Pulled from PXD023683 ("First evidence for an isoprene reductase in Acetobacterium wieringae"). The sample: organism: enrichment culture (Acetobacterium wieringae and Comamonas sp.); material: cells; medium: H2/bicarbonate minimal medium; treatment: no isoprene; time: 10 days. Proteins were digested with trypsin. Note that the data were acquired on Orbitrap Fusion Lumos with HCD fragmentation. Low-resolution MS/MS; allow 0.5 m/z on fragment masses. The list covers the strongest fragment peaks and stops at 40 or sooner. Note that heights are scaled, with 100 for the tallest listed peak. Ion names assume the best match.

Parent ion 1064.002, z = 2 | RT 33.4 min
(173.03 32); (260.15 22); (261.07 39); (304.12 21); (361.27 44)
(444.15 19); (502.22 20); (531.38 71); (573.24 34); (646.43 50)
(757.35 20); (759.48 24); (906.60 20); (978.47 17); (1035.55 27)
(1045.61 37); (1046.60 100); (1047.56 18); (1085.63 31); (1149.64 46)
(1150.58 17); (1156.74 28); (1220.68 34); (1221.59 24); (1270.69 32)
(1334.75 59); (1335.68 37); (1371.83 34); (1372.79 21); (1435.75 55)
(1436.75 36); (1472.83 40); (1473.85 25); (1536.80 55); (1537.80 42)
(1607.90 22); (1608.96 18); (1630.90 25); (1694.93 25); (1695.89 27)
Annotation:
mz,ion
260.15,y2 +LK
361.27,y3 +T
531.38,y5 +GL
646.43,y6 +D
759.48,y7 +I
906.60,y8 +M(+15.99)
1035.55,y9 +E
1149.64,y10 +N
1220.68,y11 +A
1334.75,y12 +N
1435.75,y13 +T
1536.80,y14 +T
1607.90,y15 +A
1694.93,y16 +S
173.03,b2 +TA
304.12,b3 +M
978.47,b10
502.22,b5-H2O
573.24,b6-H2O
1150.58,y10 iso1
1335.68,y12 iso1
1436.75,y13 iso1
1537.80,y14 iso1
1608.96,y15 iso1
1695.89,y16 iso1
Peptide: TAMESATTNANEM(+15.99)IDGLTLK (99%)
Monoisotopic mass: 2125.9871 Da
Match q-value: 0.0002
Measured neutral mass: 2125.989 Da